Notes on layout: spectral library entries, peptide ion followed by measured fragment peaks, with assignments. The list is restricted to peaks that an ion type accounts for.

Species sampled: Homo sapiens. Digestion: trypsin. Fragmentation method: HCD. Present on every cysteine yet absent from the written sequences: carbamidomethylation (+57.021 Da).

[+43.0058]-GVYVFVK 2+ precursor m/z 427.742
147.113|165 <y_1>; 172.108|56 <a_2>; 200.103|123 <b_2>; 219.149|113 <int VF-CO>; 228.170|18 <y_2-H2O>;
235.144|247 <int VY-CO>; 246.181|239 <y_2>; 247.143|115 <int VF>; 263.138|331 <int VY>; 328.194|26 <y_5 2+>;
335.170|14 <a_3>; 346.211|13 <int VFV>; 362.205|19 <int VYV>; 363.166|47 <b_3>; 393.249|469 <y_3>;
410.207|386 <int YVF>; 462.237|14 <b_4>; 492.317|349 <y_4>; 509.276|68 <int VYVF>; 655.380|999 <y_5>;
754.447|26 <y_6>
Estimated confidence: almost certain

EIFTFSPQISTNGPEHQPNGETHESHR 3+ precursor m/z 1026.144
120.081|362 <imm(F)>; 175.119|181 <y_1>; 201.124|48 <int IS>; 215.139|494 <a_2>; 221.129|126 <int FT-CO>;
225.123|55 <b_2-H2O>; 226.118|73 <int PQ>; 231.113|89 <int FT-H2O>; 243.134|305 <b_2>; 249.124|149 <int FT>;
336.156|40 <int TFS>; 339.203|43 <int PQI>; 372.192|99 <b_3-H2O>; 390.202|146 <b_3>; 399.211|97 <y_3>;
426.234|41 <int SPQI>; 473.240|252 <b_4-H2O>; 483.225|55 <int FTFS>; 491.251|92 <b_4>; 582.263|83 <y_10 2+>;
620.308|80 <b_5-H2O>; 665.312|37 <y_5>; 707.342|58 <b_6-H2O>; 766.362|56 <y_6>; 827.870|47 <y_14 2+>;
856.380|56 <y_15 2+>; 913.396|61 <y_16 2+>; 952.423|42 <y_8>; 963.929|76 <y_17 2+>; 1007.441|331 <y_18 2+>;
1063.982|125 <y_19 2+>; 1119.506|41 <y_20-NH3 2+>; 1163.520|301 <y_10>; 1167.538|39 <y_21-H2O 2+>; 1168.030|137 <y_21-NH3 2+>;
1176.540|999 <y_21 2+>; 1211.053|46 <y_22-H2O 2+>; 1211.547|126 <y_22-NH3 2+>; 1220.055|485 <y_22 2+>; 1291.574|62 <y_11>;
1293.590|266 <y_23 2+>; 1335.602|42 <y_24-NH3 2+>; 1344.115|150 <y_24 2+>; 1409.135|48 <y_25-NH3 2+>; 1417.650|145 <y_25 2+>;
1428.633|45 <y_12>
Estimated confidence: almost certain

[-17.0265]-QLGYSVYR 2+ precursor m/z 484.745
158.092|29 <y_1-NH3>; 159.113|11 <int SV-CO>; 175.119|164 <y_1>; 187.107|20 <int SV>; 193.097|222 <int GY-CO>;
197.128|144 <a_2>; 221.091|33 <int GY>; 225.123|114 <b_2>; 233.091|27 <int YS-H2O>; 251.102|12 <int YS>;
282.144|10 <b_3>; 290.112|25 <int GYS-H2O>; 308.123|29 <int GYS>; 321.155|97 <y_2-NH3>; 338.180|217 <y_2>;
363.680|31 <y_6-H2O 2+>; 437.249|147 <y_3>; 475.741|25 <p-H2O 2+>; 506.269|13 <y_4-H2O>; 507.259|29 <y_4-NH3>;
514.228|26 <b_5-H2O>; 524.282|999 <y_4>; 532.236|21 <b_5>; 687.345|60 <y_5>; 726.359|27 <y_6-H2O>;
744.366|186 <y_6>
Estimated confidence: almost certain

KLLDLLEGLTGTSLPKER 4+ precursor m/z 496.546
102.055|603 <imm(E)>; 143.118|383 <int GL-CO>; 159.076|140 <int TG>; 169.133|173 <b_3-H2O 2+>; 171.113|183 <int GL>;
173.129|222 <int SL-CO>; 175.119|279 <y_1>; 187.071|240 <int EG>; 187.143|175 <int LT-CO>; 197.128|130 <int LT-H2O>;
201.123|502 <int SL>; 215.138|156 <int LT>; 243.133|123 <int LE>; 280.164|136 <int SLP-H2O>; 298.176|130 <int SLP>;
355.269|102 <b_3>; 435.247|120 <y_8-H2O 2+>; 444.250|512 <y_8 2+>; 470.297|215 <b_4>; 485.767|190 <y_9-H2O 2+>;
494.774|999 <y_9 2+>; 529.308|749 <y_4>; 551.316|147 <y_10 2+>; 570.823|123 <y_11-H2O 2+>; 579.827|484 <y_11 2+>;
583.381|876 <b_5>; 635.339|301 <y_12-H2O 2+>; 644.348|310 <y_12 2+>; 696.465|377 <b_6>; 729.423|381 <y_6>;
830.469|136 <y_7>; 882.527|114 <b_8>; 887.493|288 <y_8>; 988.546|155 <y_9>
Estimated confidence: almost certain